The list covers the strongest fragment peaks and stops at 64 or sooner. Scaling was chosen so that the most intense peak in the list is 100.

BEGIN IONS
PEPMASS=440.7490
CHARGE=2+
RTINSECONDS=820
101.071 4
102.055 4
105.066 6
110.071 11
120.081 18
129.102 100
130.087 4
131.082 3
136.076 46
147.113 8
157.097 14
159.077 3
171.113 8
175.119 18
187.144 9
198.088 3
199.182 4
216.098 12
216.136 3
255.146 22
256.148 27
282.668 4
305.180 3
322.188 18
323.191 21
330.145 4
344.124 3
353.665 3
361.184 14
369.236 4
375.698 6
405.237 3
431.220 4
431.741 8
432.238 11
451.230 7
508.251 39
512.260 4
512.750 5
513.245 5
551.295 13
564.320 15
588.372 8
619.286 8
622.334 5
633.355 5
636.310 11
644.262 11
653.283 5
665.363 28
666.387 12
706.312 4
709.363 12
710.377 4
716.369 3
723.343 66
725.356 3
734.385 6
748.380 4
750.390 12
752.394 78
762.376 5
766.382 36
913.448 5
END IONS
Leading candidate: KSTIEFR
Estimated probability: 99%
PTMs: none; Matched intensity: 25%; Cleavages seen: 6 of 6; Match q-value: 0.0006
Ions assigned:
| m/z | ion |
|---|---|
| 752.394 | y6 |
| 665.363 | y5 |
| 322.188 | y2 |
| 120.081 | F immonium |
| 175.119 | y1 |
| 564.320 | y4 |
| 432.238 | precursor-NH3++ |
| 431.741 | precursor-H2O++ |
| 451.230 | y3 |
| 734.385 | y6-H2O |
| 102.055 | E immonium |
| 216.136 | b2 |
Apparently also in the isolation window: GVSQFGER (2+, m/z 440.22): b2 157.097, y3 361.184, y4 508.251, y5 636.310, y6 723.343

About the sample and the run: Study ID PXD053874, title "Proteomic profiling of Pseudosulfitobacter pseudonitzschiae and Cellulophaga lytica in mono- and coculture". Species in the dataset: Cellulophaga lytica and Pseudosulfitobacter pseudonitzschiae. Experimental condition: material: cells from agar colonies; medium: RMAR agar (1.2% agar). The sample was digested using trypsin. The instrument in this experiment was Orbitrap Exploris 480; ions were fragmented by HCD.